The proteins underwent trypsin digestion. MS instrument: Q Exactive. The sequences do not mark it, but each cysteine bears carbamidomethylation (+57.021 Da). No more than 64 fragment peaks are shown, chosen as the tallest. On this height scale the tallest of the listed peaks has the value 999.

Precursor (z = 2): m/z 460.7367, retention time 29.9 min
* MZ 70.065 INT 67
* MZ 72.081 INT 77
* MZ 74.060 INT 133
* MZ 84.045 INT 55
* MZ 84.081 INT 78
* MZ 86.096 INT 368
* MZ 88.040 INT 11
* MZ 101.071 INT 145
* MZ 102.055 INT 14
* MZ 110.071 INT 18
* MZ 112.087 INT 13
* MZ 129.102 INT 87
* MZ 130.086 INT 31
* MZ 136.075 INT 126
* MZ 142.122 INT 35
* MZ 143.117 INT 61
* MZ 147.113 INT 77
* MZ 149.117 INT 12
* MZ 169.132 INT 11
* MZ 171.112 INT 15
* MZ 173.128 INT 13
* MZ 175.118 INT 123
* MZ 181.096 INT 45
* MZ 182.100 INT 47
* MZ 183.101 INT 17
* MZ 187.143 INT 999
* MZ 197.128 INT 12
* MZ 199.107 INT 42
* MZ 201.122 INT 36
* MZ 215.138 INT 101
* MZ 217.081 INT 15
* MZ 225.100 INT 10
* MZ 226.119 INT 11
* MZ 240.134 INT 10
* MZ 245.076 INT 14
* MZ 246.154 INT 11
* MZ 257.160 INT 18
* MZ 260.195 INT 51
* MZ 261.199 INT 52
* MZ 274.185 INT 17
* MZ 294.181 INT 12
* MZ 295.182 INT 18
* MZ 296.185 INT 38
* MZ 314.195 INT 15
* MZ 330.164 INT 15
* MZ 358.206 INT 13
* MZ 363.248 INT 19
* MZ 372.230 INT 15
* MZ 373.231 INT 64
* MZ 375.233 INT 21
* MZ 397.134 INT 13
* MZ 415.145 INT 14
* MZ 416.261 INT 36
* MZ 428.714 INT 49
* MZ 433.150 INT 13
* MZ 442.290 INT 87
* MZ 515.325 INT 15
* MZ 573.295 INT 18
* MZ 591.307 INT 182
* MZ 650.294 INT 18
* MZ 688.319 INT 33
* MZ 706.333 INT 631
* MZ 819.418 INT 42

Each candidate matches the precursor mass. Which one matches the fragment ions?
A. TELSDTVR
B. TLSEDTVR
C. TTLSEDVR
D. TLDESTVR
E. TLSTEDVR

(D)

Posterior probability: 99%
Interpreted peaks: 72.081 imm V, 74.060 a1, 84.045 imm E-H2O, 86.096 imm L/I, 88.040 imm D, 102.055 imm E, 112.087 imm R-NH3, 173.128 int. TV-CO, 175.118 y1, 187.143 a2, 197.128 b2-H2O, 201.122 int. TV, 215.138 b2, 217.081 int. ES, 245.076 int. DE, 257.160 y2-NH3, 274.185 y2, 330.164 b3, 358.206 y3-NH3, 375.233 y3, 573.295 y5-H2O, 591.307 y5, 688.319 y6-H2O, 706.333 y6, 819.418 y7